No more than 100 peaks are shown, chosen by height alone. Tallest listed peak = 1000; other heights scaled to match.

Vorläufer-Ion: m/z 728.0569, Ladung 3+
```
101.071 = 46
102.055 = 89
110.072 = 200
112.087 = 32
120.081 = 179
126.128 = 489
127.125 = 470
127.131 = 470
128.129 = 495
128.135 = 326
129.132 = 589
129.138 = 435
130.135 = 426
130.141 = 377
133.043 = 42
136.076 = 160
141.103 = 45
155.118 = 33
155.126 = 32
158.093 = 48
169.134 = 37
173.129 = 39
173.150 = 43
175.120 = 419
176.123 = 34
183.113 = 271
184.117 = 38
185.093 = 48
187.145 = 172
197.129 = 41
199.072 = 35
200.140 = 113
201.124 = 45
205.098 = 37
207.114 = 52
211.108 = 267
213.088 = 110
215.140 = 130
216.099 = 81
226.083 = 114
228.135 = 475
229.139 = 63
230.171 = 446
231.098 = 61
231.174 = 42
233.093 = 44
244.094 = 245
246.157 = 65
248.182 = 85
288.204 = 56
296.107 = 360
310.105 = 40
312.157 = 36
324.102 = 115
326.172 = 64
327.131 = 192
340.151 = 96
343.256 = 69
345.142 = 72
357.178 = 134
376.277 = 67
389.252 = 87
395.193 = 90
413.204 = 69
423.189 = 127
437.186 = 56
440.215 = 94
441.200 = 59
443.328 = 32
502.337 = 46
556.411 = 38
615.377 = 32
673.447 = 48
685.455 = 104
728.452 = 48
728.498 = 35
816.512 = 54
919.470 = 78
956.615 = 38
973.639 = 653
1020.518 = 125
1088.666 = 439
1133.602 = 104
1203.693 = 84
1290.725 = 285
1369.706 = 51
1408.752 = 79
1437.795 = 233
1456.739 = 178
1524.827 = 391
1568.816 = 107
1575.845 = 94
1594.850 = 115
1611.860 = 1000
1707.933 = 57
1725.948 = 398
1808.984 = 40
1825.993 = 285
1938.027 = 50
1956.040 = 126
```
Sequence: LNETLSSFSDDNK(+229.16)ITIR, probability 0.99
Modified residues: a TMT 6/10/11-plex tag on K13; Formula: C91[13C]4H157N24[15N]O33; Error: +0.4 ppm; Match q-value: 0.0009; Residues the ladder does not order: L1-N2, T4-L5, N12-K13
Identified fragments: imm E = 102.06, imm R-NH3 = 112.09, imm F = 120.08, reporter = 126.13, reporter = 127.13, reporter = 127.13, reporter = 128.13, reporter = 128.14, reporter = 129.13, reporter = 129.14, reporter = 130.14, reporter = 130.14, y1-NH3 = 158.09, LS-CO internal = 173.13, y1 = 175.12, y1 M+1 = 176.12, LS-H2O internal = 183.11, LS-H2O internal M+1 = 184.12, TL-CO internal = 187.15, TL-H2O internal = 197.13, a2 = 200.14, LS internal = 201.12, b2-NH3 = 211.11, ET-H2O internal = 213.09, TL internal = 215.14, NE-CO internal = 216.10, NE-H2O internal = 226.08, b2 = 228.14, b2 M+1 = 229.14, intact tag = 230.17, ET internal = 231.10, intact tag M+1 = 231.17, NE internal = 244.09, y2 = 288.20, NET-H2O internal = 327.13, b3-NH3 = 340.15, NET internal = 345.14, b3 = 357.18, y3 = 389.25, b4-H2O = 440.22, b4-NH3 = 441.20, y4 = 502.34, y6-NH3 = 956.62, y6 = 973.64, y7 = 1088.67, y8 = 1203.69, y9 = 1290.73, y10 = 1437.80, y11 = 1524.83, y12 = 1611.86, y14 = 1825.99

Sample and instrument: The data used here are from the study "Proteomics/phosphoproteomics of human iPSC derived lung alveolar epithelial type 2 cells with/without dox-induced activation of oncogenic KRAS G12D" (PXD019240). The sample comes from Homo sapiens. The sample: strain: iPSC line with NKX2-1 GFP and SFTPC tdTomato reporters; material: iPSC-derived alveolar epithelial type 2 cells; genotype: doxycycline-inducible KRAS G12D in AAVS1; extract: whole proteome; tmt mix: doxycycline vs vehicle. enzyme=trypsin. Acquisition was done on Q Exactive HF-X. Peaks come from MaxQuant's processed lists, in which most multiply charged fragments are given as 1+.